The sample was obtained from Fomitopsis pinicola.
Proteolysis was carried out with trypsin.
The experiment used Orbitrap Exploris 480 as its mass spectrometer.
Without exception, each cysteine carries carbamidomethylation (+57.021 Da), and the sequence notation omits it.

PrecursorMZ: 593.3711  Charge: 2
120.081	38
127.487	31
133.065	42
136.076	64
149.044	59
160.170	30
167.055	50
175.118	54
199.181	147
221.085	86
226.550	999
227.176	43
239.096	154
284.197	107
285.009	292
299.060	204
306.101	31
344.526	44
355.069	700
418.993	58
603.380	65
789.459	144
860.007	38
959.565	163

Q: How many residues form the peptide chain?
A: The peptide is 10 residues long.

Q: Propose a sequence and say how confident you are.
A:
* LLGLWLLTTR: 0.99

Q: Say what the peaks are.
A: 175.118: y1 | 603.380: y5 | 789.459: y6 | 959.565: y8 | 227.176: b2 | 284.197: b3 | 199.181: a2

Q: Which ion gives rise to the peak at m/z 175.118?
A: That peak, m/z 175.118, is y1: the last residue (R), charge 1+.

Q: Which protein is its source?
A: Meiotically up-regulated protein Msb1/Mug8 domain-containing protein (FOMPIDRAFT_1060869, S8E7G0, Fomitopsis schrenkii), residues 307 to 316.